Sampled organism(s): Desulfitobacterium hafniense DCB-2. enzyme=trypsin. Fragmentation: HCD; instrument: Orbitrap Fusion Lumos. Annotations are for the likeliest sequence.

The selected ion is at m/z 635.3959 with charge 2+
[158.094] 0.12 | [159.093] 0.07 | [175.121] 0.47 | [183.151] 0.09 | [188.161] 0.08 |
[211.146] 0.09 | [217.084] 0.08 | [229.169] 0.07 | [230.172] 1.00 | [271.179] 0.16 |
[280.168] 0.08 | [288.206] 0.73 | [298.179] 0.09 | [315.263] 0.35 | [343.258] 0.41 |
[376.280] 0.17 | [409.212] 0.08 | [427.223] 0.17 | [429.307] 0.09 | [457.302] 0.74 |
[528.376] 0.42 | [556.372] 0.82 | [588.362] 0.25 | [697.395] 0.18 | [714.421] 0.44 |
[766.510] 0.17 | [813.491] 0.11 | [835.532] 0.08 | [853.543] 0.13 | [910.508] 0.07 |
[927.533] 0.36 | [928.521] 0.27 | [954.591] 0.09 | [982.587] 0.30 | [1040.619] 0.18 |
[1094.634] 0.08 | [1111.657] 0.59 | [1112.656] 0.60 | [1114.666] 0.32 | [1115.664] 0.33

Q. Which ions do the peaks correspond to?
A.
y1 +R: 175.12
y2 +I: 288.21
y6: 714.42
y7 +V: 813.49
y8 +N: 927.53
b1 +(+229.16)-L: 343.26
b2 +N: 457.30
b3 +V: 556.37
b5 +PL: 766.51
b6 +S: 853.54
b7 +E: 982.59
y1-NH3: 158.09
y2-NH3: 271.18
y6-NH3: 697.40
y8-NH3: 910.51
b6-H2O: 835.53
a1: 315.26
a2: 429.31
a3: 528.38
a7: 954.59
int PL-CO: 183.15
int PL: 211.15
int SE: 217.08
int PLS-H2O: 280.17
int PLS: 298.18
int PLSE: 427.22
whole tag: 230.17

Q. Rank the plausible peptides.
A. (+229.16)-LNVPLSEIR [99%]

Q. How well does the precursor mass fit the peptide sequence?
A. Since the calculated m/z is 635.3900, the error works out to +9.2 ppm.

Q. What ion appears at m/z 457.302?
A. m/z 457.302 is assigned as b2, that is, the first 2 residues (LN), charge 1+.

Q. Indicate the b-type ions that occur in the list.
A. b1, b2, b3, b5, b6 and b7.

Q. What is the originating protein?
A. Endonuclease MutS2 (mutS2, B8G0M9), residues 674 to 682.